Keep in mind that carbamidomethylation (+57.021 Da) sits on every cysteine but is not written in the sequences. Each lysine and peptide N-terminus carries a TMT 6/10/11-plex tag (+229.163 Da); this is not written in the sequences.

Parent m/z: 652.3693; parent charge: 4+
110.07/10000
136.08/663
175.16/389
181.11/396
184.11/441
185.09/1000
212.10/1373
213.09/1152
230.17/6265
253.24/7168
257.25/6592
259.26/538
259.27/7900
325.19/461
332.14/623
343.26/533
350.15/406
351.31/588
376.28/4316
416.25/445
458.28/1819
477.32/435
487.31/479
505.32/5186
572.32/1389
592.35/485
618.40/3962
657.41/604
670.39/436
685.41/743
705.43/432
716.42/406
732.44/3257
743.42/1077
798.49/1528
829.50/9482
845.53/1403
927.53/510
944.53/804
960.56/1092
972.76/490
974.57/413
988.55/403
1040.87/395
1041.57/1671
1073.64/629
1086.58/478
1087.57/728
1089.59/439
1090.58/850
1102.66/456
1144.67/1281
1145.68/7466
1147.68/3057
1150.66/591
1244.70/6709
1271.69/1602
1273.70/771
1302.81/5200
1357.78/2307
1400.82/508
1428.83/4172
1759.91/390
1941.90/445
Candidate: WKELNDLAHPDPNLEK (prob. 99%)
Mods: only the fixed ones; Formula: C110[13C]12H191N26[15N]3O33; Calculated monoisotopic mass: 2605.4473 Da; Precursor error: +0.3 ppm; Source protein: Uncharacterized protein (MGAL_10B020840, A0A8B6FGP2); Neutral mass: 2605.448 Da
Peak identities: H immonium = 110.07; y5 = 829.50; b6 = 1244.70; cleaved tag = 230.17; y2 = 505.32; y1 = 376.28; b8 = 1428.83; y3 = 618.40; y4 = 732.44; b7 = 1357.78; y7 = 1041.57; internal PN = 212.10; internal PD = 213.09; internal PD-CO = 185.09; y6 = 944.53; a8 = 1400.82; y2-H2O = 487.31; internal PNL = 325.19; b1 = 416.25; internal PN-CO = 184.11; b7-H2O++ = 670.39; internal HPD = 350.15

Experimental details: Sample source (organism): Mytilus galloprovincialis. The sample: run type: fraction series; material: gills; mixed conditions: control, solvent control (acetone) and TDCPP 10 µg/L at 7 and 28 days; extract: high pH reversed-phase peptide fraction; fraction: fraction 5. The sample was digested using trypsin. The data come from LTQ Orbitrap Elite.